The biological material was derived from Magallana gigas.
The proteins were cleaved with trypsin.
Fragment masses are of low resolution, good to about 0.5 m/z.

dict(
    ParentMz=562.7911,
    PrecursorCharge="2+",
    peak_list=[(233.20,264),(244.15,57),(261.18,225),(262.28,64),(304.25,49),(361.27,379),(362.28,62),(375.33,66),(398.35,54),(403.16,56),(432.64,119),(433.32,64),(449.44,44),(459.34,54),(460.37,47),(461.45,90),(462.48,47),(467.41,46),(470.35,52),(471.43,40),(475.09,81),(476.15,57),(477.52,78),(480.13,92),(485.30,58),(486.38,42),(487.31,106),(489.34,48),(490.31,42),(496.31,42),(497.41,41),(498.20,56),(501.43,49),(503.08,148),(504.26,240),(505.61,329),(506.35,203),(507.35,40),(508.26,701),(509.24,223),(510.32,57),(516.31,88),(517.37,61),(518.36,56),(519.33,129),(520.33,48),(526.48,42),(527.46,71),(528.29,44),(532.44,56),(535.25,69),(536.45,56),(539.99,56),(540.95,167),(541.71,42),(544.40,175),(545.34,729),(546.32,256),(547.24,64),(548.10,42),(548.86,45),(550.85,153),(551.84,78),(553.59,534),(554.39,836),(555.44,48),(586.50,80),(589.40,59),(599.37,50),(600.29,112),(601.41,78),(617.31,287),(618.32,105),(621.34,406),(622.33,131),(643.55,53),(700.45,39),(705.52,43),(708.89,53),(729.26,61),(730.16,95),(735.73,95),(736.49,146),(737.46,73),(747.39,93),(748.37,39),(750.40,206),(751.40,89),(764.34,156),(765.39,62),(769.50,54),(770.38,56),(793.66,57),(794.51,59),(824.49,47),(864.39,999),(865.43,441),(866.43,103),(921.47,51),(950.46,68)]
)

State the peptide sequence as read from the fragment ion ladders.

Precursor at m/z 562.7911 and 2+, hence neutral mass 1123.568 Da.

y series, C-terminal end first, starting from the mass of water plus a proton (19.018):
y2 304.25: +285.23 = a gap (could be E + R, or V + W, in either order)
y3 361.27: +57.02 = G
y4 508.26: +146.99 = F
y5 621.34: +113.08 = L/I
y6 750.40: +129.06 = E
y7 864.39: +113.99 = N
Last y ion to whole peptide (MH+): 260.18 = a gap (could be E + M, or F + L/I, or L/I + M(+15.99), or P + Y, in either order)

The b series goes from the N-terminus, and its starting value is a proton (1.007):
b2 261.18: +260.17 = a gap (could be E + M, or F + L/I, or L/I + M(+15.99), or P + Y, in either order)
b4 504.26: +243.08 = a gap (could be D + K/Q, or E + N, or G + W, or R + S, in either order)
b5 617.31: +113.05 = L/I
b6 764.34: +147.03 = F
b? 950.46: +186.12 = a gap (could be W, or A + D, or E + G, or S + V, in either order)
Subtracting water and the last b ion from MH+: 156.10 = R

Between the cleavages of b 950.46 and y 304.25, by the precursor mass: 129.13 = E

These steps get as far as {260.17}NELFGER, leaving the gaps open. Mass does not tell L from I, so L stands for either.

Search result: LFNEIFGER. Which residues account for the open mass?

LF weighs 260.152, for the gap of 260.17.
Peptide mass: 1123.566 Da (calculated).

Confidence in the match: high, 99%
Interpreted peaks: a2 at 233.20; b2 at 261.18; y2 at 304.25; y3 at 361.27; y3 isotope at 362.28; y7²⁺ at 432.64; b4-NH3 at 487.31; b4 at 504.26; y8²⁺ at 506.35; y4 at 508.26; y4 isotope at 509.24; parent-H2O²⁺ at 553.59; b5-H2O at 599.37; b5-NH3 at 600.29; b5 at 617.31; b5 isotope at 618.32; y5 at 621.34; y5 isotope at 622.33; b6-NH3 at 747.39; b6-NH3 isotope at 748.37; y6 at 750.40; y6 isotope at 751.40; b6 at 764.34; b6 isotope at 765.39; y7 at 864.39; y7 isotope at 865.43; b8 at 950.46